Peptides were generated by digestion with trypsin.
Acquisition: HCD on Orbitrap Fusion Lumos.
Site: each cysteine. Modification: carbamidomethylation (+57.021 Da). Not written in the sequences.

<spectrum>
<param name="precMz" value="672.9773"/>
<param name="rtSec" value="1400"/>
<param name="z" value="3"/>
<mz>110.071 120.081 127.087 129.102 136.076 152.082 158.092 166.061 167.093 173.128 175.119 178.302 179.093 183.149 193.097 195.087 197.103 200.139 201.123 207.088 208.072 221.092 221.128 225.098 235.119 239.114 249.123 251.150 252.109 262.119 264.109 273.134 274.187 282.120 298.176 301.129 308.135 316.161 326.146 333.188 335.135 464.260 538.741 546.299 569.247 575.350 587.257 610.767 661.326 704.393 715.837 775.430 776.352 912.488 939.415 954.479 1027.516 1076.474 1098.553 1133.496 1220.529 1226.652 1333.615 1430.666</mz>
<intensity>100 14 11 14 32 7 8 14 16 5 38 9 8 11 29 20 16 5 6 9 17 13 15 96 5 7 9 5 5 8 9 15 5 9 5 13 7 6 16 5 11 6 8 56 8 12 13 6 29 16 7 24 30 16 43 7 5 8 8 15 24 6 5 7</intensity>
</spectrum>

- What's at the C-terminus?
  Arginine (R).

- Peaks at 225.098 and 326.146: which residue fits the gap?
  Taking the difference yields 101.048, in agreement with threonine (T), residue mass 101.048.

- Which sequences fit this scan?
  SHTFNPLSGHYDDGGVSAR
Confidence: almost certain
Alternatives: none close

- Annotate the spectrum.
  110.07 is imm H, 120.08 is imm F, 136.08 is imm Y, 158.09 is y1-NH3, 167.09 is GH-CO internal, 173.13 is LS-CO internal, 175.12 is y1, 195.09 is GH internal, 197.10 is a2, 201.12 is LS internal, 207.09 is b2-H2O, 221.13 is TF-CO internal, 225.10 is b2, 239.11 is HT internal, 249.12 is TF internal, 262.12 is FN internal, 264.11 is SGH-H2O internal, 273.13 is HY-CO internal, 282.12 is SGH internal, 298.18 is PLS internal, 301.13 is HY internal, 308.14 is b3-H2O, 316.16 is y3-NH3, 326.15 is b3, 333.19 is y3, 538.74 is y10 2+, 546.30 is y6, 569.25 is b5-H2O, 587.26 is b5, 610.77 is y12 2+, 661.33 is y7, 715.84 is y14 2+, 776.35 is y8, 939.42 is y9, 1076.47 is y10, 1133.50 is y11, 1220.53 is y12, 1333.62 is y13, 1430.67 is y14

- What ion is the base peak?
  m/z 110.071 represents imm H, namely the immonium ion of histidine.

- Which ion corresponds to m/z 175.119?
  The peak at m/z 175.119 is y1: the last residue (R), charge 1+.

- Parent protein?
  Tyrosinase copper-binding domain-containing protein (O3P69_015363, A0AAW0T582), residues 58 to 76.

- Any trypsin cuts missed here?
  It has none.